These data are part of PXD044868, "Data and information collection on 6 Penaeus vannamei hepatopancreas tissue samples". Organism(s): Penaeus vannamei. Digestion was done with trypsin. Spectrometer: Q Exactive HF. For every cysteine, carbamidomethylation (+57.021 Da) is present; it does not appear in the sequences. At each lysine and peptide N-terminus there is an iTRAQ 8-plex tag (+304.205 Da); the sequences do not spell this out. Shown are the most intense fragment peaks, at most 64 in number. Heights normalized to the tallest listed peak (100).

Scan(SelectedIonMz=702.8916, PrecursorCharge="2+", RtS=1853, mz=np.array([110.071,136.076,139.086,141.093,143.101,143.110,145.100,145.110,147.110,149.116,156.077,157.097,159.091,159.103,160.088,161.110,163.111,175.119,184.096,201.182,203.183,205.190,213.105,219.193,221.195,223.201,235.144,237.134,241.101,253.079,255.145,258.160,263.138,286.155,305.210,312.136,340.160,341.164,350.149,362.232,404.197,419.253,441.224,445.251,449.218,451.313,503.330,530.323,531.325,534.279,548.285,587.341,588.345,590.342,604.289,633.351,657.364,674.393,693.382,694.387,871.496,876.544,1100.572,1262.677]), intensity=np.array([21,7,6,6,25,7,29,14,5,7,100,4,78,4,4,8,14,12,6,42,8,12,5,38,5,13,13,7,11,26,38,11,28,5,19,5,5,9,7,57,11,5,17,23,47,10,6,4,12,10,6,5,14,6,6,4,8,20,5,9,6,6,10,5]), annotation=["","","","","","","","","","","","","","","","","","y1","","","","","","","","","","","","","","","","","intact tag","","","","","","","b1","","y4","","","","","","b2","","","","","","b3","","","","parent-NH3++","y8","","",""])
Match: NDVLVN[Deamidated]GVNR
P(correct): 0.45
Other contenders: none close